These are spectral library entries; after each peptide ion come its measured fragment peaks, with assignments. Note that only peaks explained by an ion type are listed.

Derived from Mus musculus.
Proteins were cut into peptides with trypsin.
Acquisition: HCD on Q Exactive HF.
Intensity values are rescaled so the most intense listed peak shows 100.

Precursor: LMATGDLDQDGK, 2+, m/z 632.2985
129.10(38) [y1-H2O],
130.09(20) [y1-NH3],
147.11(39) [y1],
187.11(13) [y2-NH3],
217.14(100) [a2],
245.13(56) [b2],
562.25(12) [y5],
675.33(20) [y6],
1001.45(12) [y10-H2O],
1019.46(65) [y10]
Confidence in the match: 99%

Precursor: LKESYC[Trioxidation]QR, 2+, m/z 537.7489
101.07(7) [Q immonium],
102.06(11) [E immonium],
136.08(23) [Y immonium],
175.12(100) [y1],
242.19(16) [b2],
286.15(19) [y2-NH3],
303.18(48) [y2],
371.23(7) [b3],
437.14(9) [y3-NH3],
454.17(11) [y3],
621.33(6) [b5]
Confidence in the match: 90%

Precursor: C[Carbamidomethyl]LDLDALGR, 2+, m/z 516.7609
133.04(20) [a1],
175.12(36) [y1],
201.12(20) [internal LD-CO],
229.12(8) [internal LD],
232.14(9) [y2],
246.13(100) [a2],
274.12(16) [b2],
389.15(21) [b3],
416.26(33) [y4],
531.29(34) [y5],
644.37(29) [y6],
759.40(93) [y7],
872.48(11) [y8]
Confidence in the match: 99%